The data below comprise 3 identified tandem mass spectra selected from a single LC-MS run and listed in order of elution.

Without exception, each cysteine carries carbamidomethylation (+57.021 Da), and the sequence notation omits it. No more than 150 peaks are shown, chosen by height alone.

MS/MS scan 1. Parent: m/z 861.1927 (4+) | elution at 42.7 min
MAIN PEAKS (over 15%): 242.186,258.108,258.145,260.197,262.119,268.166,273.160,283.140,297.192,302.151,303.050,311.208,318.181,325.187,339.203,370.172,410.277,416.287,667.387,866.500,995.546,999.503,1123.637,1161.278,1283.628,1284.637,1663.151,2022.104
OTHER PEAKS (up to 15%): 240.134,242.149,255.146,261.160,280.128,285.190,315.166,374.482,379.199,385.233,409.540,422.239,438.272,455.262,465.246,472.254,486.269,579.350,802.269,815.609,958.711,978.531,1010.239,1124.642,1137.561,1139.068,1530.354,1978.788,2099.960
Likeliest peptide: FGLPANSLNFVFHGGSGSSEAEIKESISYGVIK
How sure: 0.90
Modified residues: none
Molecular formula: C156H237N39O49
Theoretical neutral mass: 3440.7252 Da
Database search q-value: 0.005
Protein match: Fructose-bisphosphate aldolase (fbaA, A0A191W1B9)
Protein's organism: Vibrio anguillarum
Neutral mass: 3440.742 Da
Peak assignments: y2-18 (242.19); y2 (260.20); int GLP (268.17); int PAN (283.14); int NSL (315.17); b3 (318.18); int GLPA (339.20); int PANS (370.17); y4 (416.29); b5 (486.27); y5 (579.35); y8 (866.50); y9 (995.55); y20^2 (999.50); y10 (1123.64); y10 13C (1124.64)

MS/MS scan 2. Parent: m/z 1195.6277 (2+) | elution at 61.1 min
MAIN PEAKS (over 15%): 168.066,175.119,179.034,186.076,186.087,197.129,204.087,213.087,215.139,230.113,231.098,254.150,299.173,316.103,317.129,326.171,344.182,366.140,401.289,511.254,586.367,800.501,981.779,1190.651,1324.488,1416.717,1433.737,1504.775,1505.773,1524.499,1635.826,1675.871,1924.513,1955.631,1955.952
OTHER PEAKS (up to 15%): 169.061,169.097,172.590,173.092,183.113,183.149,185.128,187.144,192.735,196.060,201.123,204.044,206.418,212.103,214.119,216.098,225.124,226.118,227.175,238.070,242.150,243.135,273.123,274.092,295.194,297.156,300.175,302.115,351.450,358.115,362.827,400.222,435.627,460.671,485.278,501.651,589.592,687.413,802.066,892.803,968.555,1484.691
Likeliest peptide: GQLTEILMAQDFQDLTGQIIR
How sure: 0.99
Modified residues: none
Molecular formula: C104H172N28O34S
Theoretical neutral mass: 2389.2311 Da
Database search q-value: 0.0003
Protein match: Protein phosphatase CheZ (DYL72_02880, A0A191W5A7)
Protein's organism: Vibrio anguillarum
Neutral mass: 2389.241 Da
Peak assignments: b2-17 (169.06); y1 (175.12); b2 (186.09); b3 (299.17); b3 13C (300.18); int LTE-18 (326.17); int LTE (344.18); b4 (400.22); y3 (401.29); b5-18 (511.25); y5 (586.37); y6 (687.41); y7 (800.50); y10 (1190.65); y12-17 (1416.72); y12 (1433.74); y13 (1504.78); y13 13C (1505.77); y14 (1635.83)

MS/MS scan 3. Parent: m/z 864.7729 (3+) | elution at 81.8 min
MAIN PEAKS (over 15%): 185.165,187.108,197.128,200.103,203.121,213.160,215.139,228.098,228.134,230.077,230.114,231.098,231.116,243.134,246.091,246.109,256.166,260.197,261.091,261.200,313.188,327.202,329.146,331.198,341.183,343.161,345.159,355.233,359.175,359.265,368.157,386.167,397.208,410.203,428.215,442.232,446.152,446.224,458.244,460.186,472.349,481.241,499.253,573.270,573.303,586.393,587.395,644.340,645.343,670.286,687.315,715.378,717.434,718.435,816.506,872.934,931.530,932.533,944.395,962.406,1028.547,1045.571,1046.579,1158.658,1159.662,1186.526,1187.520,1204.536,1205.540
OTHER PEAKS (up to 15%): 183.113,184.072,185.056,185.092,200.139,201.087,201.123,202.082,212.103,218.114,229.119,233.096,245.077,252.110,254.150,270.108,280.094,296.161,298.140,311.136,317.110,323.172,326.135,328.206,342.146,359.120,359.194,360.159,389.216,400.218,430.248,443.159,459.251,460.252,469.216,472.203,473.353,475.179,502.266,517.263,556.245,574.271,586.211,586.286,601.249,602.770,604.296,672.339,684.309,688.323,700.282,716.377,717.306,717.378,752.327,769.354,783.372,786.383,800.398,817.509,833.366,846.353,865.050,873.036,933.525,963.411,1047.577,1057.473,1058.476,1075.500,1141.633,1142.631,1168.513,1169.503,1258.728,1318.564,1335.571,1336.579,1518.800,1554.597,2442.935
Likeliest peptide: SGTLSASNDEIEMVLNDVMNLVLK
How sure: 0.99
Modified residues: none
Molecular formula: C109H186N28O40S2
Theoretical neutral mass: 2591.2823 Da
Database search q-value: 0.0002
Neutral mass: 2591.297 Da
Peak assignments: int LS-18 (183.11); int SN-18 (184.07); int VL-28 (185.17); int TL-18 (197.13); int LN-28 (200.14); int LS (201.12); int SN (202.08); int MV-28 (203.12); int VL (213.16); int TL (215.14); a3 (218.11); b3-18 (228.10); int LN (228.13); int ND (230.08); int MV (231.12); int EM-28 (233.10); int EI (243.13); int DE (245.08); int MN (246.09); b3 (246.11); y2 (260.20); int EM (261.09); y2 13C (261.20); int SND (317.11); int VLN (327.20); int VLN 13C (328.21); int NDV (329.15); a4 (331.20); b4-18 (341.18); int EMV-18 (342.15); int LND (343.16); int VMN (345.16); int NDE (359.12); int MNL (359.18); b4 (359.19); y3 (359.27); int EMV (360.16); b5-18 (428.22); int VLND (442.23); int SNDE (446.15); b5 (446.22); int MVLN (458.24); int MVLN 13C (459.25); int NDVM (460.19); int NDEI (472.20); y4 (472.35); y4 13C (473.35); b6-18 (499.25); b6 (517.26); b7-18 (586.29); y5 (586.39); y5 13C (587.40); b7 (604.30); y6 (717.43); y6 13C (718.44); y7 (816.51); y7 13C (817.51); b9 (833.37); y8 (931.53); y8 13C (932.53); b10-18 (944.40); b10 (962.41); b10 13C (963.41); y9-17 (1028.55); y9 (1045.57); y9 13C (1046.58); y9 13C2 (1047.58); b11-18 (1057.47); b11-17 (1058.48); b11 (1075.50); y10-17 (1141.63); y10-17 13C (1142.63); y10 (1158.66); y10 13C (1159.66); b12-18 (1186.53); b12-18 13C (1187.52); b12 (1204.54); b12 13C (1205.54); b13 (1335.57); b13 13C (1336.58)

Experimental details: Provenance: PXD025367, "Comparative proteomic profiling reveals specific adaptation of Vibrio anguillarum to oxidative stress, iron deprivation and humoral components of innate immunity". Sample species: Vibrio anguillarum. Protein digestion was performed with trypsin. Tandem mass spectra were obtained on Q Exactive by means of HCD fragmentation.